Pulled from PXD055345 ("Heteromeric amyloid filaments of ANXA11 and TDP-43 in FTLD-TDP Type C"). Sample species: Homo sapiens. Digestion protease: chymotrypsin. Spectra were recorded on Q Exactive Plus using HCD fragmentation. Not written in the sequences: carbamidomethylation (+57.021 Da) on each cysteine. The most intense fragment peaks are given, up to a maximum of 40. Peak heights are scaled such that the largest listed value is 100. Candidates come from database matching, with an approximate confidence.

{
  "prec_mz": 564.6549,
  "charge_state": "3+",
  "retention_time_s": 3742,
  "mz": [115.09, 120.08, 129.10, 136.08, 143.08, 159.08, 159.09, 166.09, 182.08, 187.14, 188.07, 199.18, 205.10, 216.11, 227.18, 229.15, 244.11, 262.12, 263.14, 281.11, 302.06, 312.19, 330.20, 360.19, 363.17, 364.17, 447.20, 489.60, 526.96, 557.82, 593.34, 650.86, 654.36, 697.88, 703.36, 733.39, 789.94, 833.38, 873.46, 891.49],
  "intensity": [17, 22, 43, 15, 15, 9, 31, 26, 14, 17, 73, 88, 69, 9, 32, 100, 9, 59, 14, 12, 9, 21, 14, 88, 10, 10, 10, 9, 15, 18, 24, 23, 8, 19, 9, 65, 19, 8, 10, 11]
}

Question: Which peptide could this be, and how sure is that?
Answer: LLASKCKGAAVKLADF
Certainty: 99%

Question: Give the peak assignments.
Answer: 199.18: a2, 733.39: y14^2, 227.18: b2, 166.09: y1, 120.08: F immonium, 789.94: y15^2, 697.88: y13^2, 526.96: y15^3, 281.11: y2, 891.49: y9, 447.20: int ASKC, 654.36: y12^2